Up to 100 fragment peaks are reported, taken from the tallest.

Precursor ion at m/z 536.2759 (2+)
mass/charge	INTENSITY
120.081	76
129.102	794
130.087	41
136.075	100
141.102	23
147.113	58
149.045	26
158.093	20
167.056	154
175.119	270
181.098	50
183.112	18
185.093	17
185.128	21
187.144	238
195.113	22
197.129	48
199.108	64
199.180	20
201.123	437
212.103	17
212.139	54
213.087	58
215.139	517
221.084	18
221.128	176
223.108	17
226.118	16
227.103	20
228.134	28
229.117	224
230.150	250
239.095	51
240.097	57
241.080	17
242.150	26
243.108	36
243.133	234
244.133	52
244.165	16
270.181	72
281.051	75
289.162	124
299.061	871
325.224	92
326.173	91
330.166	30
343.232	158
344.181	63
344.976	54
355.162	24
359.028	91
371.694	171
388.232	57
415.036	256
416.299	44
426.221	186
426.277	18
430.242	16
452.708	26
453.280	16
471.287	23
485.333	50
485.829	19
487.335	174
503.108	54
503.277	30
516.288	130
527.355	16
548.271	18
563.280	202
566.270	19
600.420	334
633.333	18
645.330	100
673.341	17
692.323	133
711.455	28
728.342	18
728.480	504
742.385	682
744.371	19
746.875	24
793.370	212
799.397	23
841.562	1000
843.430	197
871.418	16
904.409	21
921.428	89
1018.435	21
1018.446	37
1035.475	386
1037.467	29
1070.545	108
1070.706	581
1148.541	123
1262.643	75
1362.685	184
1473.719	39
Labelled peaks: 175.119 = y1; 388.232 = y4; 516.288 = y5; 645.330 = y6; 742.385 = y7; 371.694 = y7(2+); 843.430 = y8; 229.117 = b2; 330.166 = b3; 158.093 = y1-NH3; 201.123 = a2
Assignment: DITPEQAAAR 99%
Mods: none
Chemical formula: C44H74N14O17
Theoretical neutral mass: 1070.5356 Da
Mass error: +1.5 ppm
Cleavages seen: 6 of 9
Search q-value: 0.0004

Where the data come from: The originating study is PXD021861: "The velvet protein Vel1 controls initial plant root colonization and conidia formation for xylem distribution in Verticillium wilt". Taxon: Verticillium dahliae JR2. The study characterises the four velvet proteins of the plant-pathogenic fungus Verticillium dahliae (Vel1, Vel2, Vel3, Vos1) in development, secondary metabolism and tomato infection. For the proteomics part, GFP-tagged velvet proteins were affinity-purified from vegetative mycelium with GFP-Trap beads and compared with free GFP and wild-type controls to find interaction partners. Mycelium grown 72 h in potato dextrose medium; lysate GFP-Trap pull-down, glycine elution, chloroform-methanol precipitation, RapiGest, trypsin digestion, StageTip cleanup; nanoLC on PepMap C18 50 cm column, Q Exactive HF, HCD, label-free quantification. Sample details: strain: JR2; material: mycelium; medium: potato dextrose medium; time: 72 h growth; extract: GFP-Trap affinity pull-down. The protease used was trypsin. Measured on Q Exactive HF. Fragment m/z values are singly charged equivalents where a charge could be assigned, and as recorded otherwise.